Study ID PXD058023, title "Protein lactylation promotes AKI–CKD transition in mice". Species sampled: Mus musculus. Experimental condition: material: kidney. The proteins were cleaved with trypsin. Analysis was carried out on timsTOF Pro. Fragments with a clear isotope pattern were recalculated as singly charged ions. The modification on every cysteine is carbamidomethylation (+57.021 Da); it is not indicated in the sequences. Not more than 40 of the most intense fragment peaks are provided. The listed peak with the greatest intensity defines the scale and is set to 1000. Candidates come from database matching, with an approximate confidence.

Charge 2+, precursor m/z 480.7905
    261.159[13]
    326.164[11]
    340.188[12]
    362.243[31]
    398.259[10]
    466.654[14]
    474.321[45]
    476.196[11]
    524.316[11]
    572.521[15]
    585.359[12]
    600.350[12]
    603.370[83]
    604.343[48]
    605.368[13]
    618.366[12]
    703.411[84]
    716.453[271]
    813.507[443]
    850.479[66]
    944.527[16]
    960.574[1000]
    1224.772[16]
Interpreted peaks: {"340.188": "int(PLE)", "585.359": "y4-H2O", "603.370": "y4", "716.453": "y5", "813.507": "y6", "960.574": "precursor"}
Candidate peptides:
  FPLELK[hydroxyisobutyryl]K 0.80
  FPLELKK[hydroxyisobutyryl] 0.10